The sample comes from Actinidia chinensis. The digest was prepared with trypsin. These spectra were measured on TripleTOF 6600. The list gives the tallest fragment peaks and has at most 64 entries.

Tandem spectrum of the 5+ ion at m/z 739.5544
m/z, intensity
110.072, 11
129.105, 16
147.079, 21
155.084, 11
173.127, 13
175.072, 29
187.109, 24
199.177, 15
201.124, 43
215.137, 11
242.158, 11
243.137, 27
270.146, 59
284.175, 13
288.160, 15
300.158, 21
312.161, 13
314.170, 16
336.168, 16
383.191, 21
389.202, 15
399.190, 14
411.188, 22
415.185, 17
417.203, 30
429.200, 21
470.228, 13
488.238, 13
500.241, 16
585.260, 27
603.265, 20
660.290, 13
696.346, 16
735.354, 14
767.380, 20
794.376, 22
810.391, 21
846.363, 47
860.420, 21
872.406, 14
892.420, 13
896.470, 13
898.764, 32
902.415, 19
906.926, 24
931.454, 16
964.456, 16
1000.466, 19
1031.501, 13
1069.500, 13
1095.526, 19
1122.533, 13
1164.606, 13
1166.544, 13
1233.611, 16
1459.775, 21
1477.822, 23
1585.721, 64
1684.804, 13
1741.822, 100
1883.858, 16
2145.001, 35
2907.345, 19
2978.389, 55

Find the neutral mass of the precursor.
3692.736 Da, obtained as 5 × (m/z − 1.00728).

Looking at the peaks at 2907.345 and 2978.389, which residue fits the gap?
The gap amounts to 71.044; the matching residue is alanine (A) at residue mass 71.037.

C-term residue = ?
Lysine (K)

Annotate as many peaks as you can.
110.072 imm. H | 147.079 a2 | 173.127 int. SL-CO | 175.072 b2 | 201.124 int. SL | 243.137 int. LE | 270.146 b3-H2O | 284.175 y2 | 288.160 b3 | 300.158 int. ADI | 314.170 int. LEA | 336.168 int. PTH | 389.202 a4 | 399.190 b4-H2O | 415.185 int. DIAD | 417.203 b4 | 429.200 int. LEAD | 470.228 b5-H2O | 488.238 b5 | 500.241 y4 | 585.260 b6-H2O | 603.265 b6 | 696.346 int. PTHVFN | 794.376 y21³⁺ | 846.363 y6 | 860.420 y23³⁺ | 902.415 b9 | 906.926 y16²⁺ | 931.454 y25³⁺ | 1069.500 y29³⁺ | 1122.533 y20²⁺ | 1585.721 y13 | 1684.804 y14 | 1741.822 y15 | 1883.858 y17 | 2145.001 y19 | 2907.345 y26 | 2978.389 y27

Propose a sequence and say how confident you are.
SSLEADIADVNPTHVFNAAGVTGRPNVDWC(+57.02)ESHK (confident)

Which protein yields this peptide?
Bifunctional dTDP-4-dehydrorhamnose 3,5-epimerase/dTDP-4-dehydrorhamnose reductase (CEY00_Acc19963, A0A2R6Q895), residues 50 to 83; number of other genes with the same peptide: 1.

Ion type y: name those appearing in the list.
y2, y4, y6, y13, y14, y15, y16, y17, y19, y20, y21, y23, y25, y26, y27 and y29.